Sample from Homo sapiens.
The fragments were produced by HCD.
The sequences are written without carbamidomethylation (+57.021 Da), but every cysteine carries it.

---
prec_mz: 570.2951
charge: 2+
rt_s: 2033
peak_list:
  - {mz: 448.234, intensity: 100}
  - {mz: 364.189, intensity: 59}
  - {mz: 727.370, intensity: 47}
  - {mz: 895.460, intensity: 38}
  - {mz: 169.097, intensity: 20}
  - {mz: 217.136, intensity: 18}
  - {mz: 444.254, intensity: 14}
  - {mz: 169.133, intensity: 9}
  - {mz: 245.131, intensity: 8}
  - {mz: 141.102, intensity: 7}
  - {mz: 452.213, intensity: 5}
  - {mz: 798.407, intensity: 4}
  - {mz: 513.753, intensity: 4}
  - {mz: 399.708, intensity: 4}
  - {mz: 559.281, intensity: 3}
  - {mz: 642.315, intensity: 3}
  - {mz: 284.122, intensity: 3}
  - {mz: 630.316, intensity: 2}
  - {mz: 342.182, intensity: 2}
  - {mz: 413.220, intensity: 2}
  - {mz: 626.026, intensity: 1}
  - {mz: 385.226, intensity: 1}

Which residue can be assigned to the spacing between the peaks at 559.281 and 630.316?
The step is 71.035; alanine (A) has residue mass 71.037 and matches it.

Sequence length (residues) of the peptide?
Residues: 11.

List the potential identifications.
LMPAPADPTAR
Estimated probability: 99%

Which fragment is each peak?
141.102 [int(PA-CO)]; 169.097 [int(PA)]; 217.136 [a2]; 245.131 [b2]; 284.122 [int(PAD)]; 342.182 [b3]; 364.189 [y7^2+]; 385.226 [a4]; 399.708 [y8^2+]; 413.220 [b4]; 444.254 [y4]; 448.234 [y9^2+]; 452.213 [int(PAPAD)]; 513.753 [y10^2+]; 559.281 [y5]; 630.316 [y6]; 727.370 [y7]; 798.407 [y8]; 895.460 [y9]

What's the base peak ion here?
Ion y9^2+ is the peak at m/z 448.234: the last 9 residues (PAPADPTAR), charge 2+.

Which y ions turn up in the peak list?
y4, y5, y6, y7, y8, y9 and y10.

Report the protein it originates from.
F-BAR domain only protein 1 (FCHO1, O14526), residues 544 to 554.